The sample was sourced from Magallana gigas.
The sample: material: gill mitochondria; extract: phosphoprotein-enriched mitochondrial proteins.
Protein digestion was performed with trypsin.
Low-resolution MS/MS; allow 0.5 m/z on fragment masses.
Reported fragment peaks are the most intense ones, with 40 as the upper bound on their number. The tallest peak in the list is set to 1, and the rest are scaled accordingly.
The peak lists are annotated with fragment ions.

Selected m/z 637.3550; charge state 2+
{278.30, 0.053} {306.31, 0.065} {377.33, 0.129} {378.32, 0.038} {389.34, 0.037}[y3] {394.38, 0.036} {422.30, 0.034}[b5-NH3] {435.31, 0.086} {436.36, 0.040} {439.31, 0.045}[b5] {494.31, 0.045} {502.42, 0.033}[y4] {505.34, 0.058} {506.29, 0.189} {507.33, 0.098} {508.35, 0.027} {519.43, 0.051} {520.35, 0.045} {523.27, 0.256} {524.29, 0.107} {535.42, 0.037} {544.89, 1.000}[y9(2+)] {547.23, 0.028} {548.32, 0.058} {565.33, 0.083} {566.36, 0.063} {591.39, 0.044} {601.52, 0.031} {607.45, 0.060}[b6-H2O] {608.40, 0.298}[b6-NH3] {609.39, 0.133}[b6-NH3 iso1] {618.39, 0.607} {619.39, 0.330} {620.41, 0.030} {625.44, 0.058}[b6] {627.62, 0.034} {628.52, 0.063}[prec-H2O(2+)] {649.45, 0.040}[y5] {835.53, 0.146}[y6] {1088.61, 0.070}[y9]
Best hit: ANPGVWFLTLR (confidence 0.99)
Mods: none
Elemental formula: C61H92N16O14
Calculated mass: 1272.6979 Da
Error: -1.9 ppm
Intensity explained: 43%
Backbone bonds with an ion: 5 of 10
Measured neutral mass: 1272.695 Da